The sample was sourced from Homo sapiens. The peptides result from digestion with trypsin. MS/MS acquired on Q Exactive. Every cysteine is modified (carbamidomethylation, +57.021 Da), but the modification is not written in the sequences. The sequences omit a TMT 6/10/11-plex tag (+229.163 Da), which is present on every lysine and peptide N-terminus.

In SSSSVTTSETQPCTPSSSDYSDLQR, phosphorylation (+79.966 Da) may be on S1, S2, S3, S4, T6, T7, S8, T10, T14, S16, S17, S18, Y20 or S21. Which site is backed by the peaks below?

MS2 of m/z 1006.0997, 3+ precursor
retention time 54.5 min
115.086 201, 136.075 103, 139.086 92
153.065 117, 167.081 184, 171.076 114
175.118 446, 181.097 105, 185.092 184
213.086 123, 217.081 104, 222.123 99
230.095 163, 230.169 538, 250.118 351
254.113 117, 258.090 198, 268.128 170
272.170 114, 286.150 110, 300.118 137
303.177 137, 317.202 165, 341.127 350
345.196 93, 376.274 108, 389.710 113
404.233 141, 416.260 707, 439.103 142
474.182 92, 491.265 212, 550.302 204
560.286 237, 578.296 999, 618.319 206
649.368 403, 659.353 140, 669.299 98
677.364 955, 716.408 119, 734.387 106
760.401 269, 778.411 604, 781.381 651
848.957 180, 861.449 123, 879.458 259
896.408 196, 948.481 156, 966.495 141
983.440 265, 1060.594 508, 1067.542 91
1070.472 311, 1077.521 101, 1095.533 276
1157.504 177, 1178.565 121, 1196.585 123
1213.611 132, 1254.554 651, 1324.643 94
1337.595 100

With the modification at T14, the peptide reads SSSSVTTSETQPCT[+79.9663]PSSSDYSDLQR. Ion(s) y10 at 1157.504 and y11 at 1254.554: match for T14, no match for S16. T14 accounts for y9 at 1070.472, y10 at 1157.504 and y11 at 1254.554, which S17 cannot do. b10 at 1196.585 and b11 at 1324.643 can be explained by T14 but not by T10.

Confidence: confident
Ion assignments: 136.075 [immonium Y], 167.081 [internal-PS-H2O], 175.118 [y1], 185.092 [internal-PS], 217.081 [internal-SE], 230.095 [internal-PC-CO], 230.169 [whole tag], 258.090 [internal-PC], 286.150 [y2-NH3], 303.177 [y2], 317.202 [b1], 404.233 [b2], 416.260 [y3], 439.103 [internal-PCT[+79.9663]], 474.182 [internal-PSSSD], 491.265 [b3], 550.302 [a4], 560.286 [b4-H2O], 578.296 [b4], 618.319 [y5], 649.368 [a5], 659.353 [b5-H2O], 669.299 [y12-H3PO4²⁺], 677.364 [b5], 760.401 [b6-H2O], 778.411 [b6], 781.381 [y6], 861.449 [b7-H2O], 879.458 [b7], 896.408 [y7], 948.481 [b8-H2O], 966.495 [b8], 983.440 [y8], 1067.542 [a9], 1070.472 [y9], 1077.521 [b9-H2O], 1095.533 [b9], 1157.504 [y10], 1178.565 [b10-H2O], 1196.585 [b10], 1254.554 [y11], 1324.643 [b11], 1337.595 [y12-H3PO4]